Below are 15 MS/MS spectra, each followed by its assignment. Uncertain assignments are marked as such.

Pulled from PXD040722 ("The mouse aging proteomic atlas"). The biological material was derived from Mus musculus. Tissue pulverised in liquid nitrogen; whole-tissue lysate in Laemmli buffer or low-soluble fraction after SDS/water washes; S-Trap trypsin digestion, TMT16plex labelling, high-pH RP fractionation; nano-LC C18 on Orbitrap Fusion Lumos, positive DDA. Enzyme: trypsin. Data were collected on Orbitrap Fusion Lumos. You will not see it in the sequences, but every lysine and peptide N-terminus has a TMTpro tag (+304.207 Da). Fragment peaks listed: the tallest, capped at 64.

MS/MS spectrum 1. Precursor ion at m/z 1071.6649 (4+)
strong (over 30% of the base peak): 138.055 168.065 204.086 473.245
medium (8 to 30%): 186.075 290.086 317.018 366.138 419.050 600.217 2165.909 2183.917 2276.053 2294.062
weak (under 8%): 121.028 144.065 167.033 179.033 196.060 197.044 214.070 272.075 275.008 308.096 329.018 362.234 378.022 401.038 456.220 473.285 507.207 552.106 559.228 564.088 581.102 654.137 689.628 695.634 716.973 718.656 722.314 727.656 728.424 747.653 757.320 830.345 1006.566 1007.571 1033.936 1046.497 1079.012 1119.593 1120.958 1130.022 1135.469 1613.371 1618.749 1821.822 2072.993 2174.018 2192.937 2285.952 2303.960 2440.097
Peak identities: no ion series assigned
Possible identities: unidentified
Neutral mass: 4282.630 Da

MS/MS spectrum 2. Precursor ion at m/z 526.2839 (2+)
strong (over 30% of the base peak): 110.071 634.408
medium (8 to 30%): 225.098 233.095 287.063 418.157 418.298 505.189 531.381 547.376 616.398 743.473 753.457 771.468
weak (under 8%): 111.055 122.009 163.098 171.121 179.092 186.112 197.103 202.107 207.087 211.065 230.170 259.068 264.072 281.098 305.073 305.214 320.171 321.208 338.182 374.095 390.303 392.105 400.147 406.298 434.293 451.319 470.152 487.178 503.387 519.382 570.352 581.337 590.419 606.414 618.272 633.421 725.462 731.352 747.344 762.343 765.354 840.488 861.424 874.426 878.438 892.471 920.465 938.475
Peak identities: no ion series assigned
Possible identities: not identified
Neutral mass: 1050.553 Da

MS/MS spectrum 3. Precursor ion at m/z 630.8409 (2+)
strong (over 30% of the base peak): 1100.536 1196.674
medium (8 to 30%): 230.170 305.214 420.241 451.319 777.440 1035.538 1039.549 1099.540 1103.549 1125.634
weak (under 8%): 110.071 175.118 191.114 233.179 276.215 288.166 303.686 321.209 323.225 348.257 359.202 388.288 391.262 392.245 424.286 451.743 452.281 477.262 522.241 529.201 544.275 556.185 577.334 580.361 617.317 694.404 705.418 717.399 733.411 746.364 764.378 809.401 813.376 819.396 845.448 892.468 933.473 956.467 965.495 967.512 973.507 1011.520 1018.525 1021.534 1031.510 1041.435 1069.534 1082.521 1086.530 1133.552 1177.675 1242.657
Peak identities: no ion series assigned
Possible identities: no confident match
Neutral mass: 1259.667 Da

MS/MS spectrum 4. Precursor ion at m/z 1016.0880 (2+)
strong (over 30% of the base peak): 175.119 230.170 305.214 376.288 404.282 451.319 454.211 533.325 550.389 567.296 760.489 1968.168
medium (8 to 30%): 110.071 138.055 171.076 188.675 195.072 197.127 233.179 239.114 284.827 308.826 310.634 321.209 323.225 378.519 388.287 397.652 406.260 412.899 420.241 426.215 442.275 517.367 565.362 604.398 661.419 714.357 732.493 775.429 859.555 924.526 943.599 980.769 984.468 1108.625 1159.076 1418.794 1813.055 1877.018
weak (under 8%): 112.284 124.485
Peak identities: 305.214 [whole tag] | 451.319 [y1] | 404.282 [b1] | 550.389 [y2] | 760.489 [b5] | 376.288 [a1] | 732.493 [a5] | 517.367 [b2] | 859.555 [b6] | 661.419 [b4] | 604.398 [b3] | 924.526 [y6]
Possible identities:
1) VLSGVVM(+15.99)TTGTDVK, very likely
Precursor mass error: +1.8 ppm
Neutral mass: 2030.161 Da
Order not fixed by the main ion series: M7-T8, T9-D12

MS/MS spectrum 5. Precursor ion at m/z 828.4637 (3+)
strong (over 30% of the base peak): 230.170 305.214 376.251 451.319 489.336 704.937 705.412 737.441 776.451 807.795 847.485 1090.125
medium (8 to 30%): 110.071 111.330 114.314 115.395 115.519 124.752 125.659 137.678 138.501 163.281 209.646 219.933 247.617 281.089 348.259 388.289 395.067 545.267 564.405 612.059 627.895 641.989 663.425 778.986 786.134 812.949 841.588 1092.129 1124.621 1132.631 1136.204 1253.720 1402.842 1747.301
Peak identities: no ion series assigned
Possible identities: no confident match
Neutral mass: 2482.369 Da

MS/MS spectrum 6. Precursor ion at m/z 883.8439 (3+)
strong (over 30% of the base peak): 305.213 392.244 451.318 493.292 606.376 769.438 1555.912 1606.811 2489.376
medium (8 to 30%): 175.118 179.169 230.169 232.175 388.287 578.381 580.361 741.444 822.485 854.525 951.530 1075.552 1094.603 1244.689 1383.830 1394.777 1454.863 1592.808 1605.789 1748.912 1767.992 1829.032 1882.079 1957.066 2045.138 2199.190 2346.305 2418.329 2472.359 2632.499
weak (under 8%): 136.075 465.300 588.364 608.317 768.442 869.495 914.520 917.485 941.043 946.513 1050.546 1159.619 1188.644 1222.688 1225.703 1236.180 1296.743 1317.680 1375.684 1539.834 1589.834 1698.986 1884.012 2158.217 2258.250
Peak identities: no ion series assigned
Possible identities: no reliable match
Neutral mass: 2648.510 Da

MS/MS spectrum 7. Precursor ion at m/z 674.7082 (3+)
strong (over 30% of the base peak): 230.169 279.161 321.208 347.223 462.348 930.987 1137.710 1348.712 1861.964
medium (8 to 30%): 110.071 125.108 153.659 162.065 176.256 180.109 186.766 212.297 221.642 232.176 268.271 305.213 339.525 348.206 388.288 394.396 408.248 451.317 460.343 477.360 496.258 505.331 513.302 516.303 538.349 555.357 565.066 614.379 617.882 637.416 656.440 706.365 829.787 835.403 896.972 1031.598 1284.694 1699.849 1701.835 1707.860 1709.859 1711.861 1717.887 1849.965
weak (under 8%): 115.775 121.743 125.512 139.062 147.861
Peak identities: 1031.598 [y7] | 305.213 [whole tag] | 496.258 [b6^2] | 516.303 [y7^2] | 835.403 [b5] | 637.416 [y3] | 706.365 [b4] | 538.349 [y2] | 451.317 [y1]
Possible identities:
1) GSEQERPPEAVSK, very likely
Precursor mass error: -0.5 ppm
Neutral mass: 2021.103 Da
Order not fixed by the main ion series: G1-Q4, P7-A10

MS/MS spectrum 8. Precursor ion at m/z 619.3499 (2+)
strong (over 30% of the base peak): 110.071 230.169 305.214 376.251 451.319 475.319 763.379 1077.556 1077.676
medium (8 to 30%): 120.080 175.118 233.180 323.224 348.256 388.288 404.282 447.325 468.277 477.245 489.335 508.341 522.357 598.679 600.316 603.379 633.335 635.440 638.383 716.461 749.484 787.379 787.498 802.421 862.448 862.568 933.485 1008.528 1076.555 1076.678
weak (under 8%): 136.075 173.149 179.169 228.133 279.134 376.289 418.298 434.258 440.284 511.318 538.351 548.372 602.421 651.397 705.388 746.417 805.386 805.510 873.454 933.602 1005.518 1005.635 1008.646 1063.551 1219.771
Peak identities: no ion series assigned
Possible identities: no peptide assigned
Neutral mass: 1236.685 Da

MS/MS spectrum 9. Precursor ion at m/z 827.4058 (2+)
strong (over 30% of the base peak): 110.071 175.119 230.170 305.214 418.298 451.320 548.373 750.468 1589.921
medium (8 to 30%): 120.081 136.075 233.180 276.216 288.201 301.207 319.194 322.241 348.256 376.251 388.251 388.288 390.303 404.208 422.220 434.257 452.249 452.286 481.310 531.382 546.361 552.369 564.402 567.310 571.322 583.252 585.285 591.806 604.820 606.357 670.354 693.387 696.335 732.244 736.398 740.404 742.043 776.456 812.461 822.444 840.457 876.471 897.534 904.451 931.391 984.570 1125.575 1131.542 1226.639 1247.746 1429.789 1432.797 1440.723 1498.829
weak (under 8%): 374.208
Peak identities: no ion series assigned
Possible identities: unidentified
Neutral mass: 1652.797 Da

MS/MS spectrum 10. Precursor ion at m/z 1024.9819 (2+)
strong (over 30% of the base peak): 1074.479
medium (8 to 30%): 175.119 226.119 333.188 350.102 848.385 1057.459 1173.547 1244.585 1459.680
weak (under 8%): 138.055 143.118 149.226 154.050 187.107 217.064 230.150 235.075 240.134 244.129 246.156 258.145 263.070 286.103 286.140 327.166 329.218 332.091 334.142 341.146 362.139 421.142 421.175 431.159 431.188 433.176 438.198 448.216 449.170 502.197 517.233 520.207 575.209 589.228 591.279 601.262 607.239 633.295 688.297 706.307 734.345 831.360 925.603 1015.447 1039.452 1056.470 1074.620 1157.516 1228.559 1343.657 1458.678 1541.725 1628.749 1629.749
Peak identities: no ion series assigned
Possible identities: unassigned
Neutral mass: 2047.949 Da

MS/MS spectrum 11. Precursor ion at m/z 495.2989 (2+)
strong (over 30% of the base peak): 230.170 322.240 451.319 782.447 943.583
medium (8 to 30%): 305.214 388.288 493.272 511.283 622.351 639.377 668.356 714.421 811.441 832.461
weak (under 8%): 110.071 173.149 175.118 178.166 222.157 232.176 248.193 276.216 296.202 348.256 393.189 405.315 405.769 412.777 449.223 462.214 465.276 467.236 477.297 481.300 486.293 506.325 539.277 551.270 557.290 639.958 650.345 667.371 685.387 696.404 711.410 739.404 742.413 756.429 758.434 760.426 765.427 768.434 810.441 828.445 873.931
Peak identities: no ion series assigned
Possible identities: no peptide assigned
Neutral mass: 988.583 Da

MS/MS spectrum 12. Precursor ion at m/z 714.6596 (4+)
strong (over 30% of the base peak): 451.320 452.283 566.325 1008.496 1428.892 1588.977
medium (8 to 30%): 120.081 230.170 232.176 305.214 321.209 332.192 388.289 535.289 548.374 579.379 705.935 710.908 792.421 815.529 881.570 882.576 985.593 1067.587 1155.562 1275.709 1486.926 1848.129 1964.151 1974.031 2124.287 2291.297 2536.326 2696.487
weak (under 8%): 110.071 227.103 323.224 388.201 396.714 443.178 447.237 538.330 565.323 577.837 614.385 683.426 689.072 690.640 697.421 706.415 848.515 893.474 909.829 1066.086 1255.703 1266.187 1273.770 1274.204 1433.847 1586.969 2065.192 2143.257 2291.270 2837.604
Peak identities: no ion series assigned
Possible identities: not identified
Neutral mass: 2854.609 Da

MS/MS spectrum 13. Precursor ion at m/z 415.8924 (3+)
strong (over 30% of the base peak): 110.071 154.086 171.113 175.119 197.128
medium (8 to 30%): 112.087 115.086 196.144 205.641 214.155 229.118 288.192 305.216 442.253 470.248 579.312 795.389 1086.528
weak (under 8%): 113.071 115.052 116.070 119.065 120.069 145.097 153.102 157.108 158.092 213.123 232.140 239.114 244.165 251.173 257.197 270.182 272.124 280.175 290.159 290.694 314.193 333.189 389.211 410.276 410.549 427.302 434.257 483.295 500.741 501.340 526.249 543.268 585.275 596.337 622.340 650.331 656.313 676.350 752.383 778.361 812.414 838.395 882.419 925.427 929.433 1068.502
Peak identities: no ion series assigned
Possible identities: unknown
Neutral mass: 1244.655 Da

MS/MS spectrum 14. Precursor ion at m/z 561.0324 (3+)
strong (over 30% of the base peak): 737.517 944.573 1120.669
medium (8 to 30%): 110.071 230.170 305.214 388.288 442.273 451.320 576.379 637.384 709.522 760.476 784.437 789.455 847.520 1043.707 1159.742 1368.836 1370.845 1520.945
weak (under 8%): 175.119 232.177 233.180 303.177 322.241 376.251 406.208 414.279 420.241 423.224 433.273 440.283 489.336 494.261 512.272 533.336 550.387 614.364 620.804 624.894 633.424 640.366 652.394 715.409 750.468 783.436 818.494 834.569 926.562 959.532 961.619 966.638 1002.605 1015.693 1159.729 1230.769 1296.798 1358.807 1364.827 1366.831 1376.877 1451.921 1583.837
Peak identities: 944.573 [y6] | 737.517 [b1] | 451.320 [y1] | 305.214 [whole tag] | 709.522 [a1] | 847.520 [y5] | 637.384 [y3] | 423.224 [int(PPLD)] | 750.468 [y4] | 834.569 [b2] | 1230.769 [b6] | 926.562 [y6-H2O] | 1159.729 [b5] | 494.261 [int(PPLDA)]
Possible identities:
1) KPPLDAK, very likely
Precursor mass error: -0.1 ppm
Neutral mass: 1680.075 Da
Order not fixed by the main ion series: none

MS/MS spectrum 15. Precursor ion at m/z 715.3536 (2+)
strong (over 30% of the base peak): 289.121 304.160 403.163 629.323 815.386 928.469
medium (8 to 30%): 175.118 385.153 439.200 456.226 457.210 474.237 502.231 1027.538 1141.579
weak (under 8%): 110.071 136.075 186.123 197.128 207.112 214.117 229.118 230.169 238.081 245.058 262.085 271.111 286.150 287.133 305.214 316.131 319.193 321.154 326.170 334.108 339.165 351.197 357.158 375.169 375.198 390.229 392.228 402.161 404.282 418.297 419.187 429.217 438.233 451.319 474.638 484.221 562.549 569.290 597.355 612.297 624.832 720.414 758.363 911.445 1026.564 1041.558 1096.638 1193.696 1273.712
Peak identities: no ion series assigned
Possible identities: no reliable match
Neutral mass: 1428.693 Da